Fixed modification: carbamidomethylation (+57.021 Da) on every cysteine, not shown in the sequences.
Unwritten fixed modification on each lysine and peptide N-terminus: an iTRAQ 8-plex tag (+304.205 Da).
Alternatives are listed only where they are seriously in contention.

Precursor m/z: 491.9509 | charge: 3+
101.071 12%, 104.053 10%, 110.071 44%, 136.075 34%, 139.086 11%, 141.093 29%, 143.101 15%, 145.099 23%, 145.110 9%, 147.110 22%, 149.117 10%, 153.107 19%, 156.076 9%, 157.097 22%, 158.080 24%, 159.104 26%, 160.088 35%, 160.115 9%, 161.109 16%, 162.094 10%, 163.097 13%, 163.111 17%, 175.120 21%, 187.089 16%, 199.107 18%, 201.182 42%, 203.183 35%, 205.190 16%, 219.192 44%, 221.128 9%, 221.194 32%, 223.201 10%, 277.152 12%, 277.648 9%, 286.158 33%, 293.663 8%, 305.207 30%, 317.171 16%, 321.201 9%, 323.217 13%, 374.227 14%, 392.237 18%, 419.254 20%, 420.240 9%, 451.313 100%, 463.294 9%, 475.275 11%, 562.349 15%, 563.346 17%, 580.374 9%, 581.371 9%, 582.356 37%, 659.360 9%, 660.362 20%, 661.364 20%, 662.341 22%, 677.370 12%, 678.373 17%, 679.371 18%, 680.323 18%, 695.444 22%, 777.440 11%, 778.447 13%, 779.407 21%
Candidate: NCTVIMK
Confidence in the match: fairly high
Also possible: none close
Molecular formula: C49[13C]14H112N16[15N]2O17S2
Calculated mass: 1472.8305 Da
Precursor mass error: +0.3 ppm
Cleavages seen: 5 of 6
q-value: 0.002
Precursor neutral mass: 1472.831 Da
Stretches of unproven order: C2-T3
Fragment ions: {"451.313": "y(1)", "582.356": "y(2)", "695.444": "y(3)", "779.407": "b(4)", "419.254": "b(1)", "680.323": "b(3)", "104.053": "imm M"}

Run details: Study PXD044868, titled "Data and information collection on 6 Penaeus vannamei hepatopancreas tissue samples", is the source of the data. This one is from Penaeus vannamei. Sample details: material: hepatopancreas; treatment: white spot syndrome virus infection; time: 12 h post infection. Digestion of the proteins employed trypsin. The instrument was Q Exactive HF.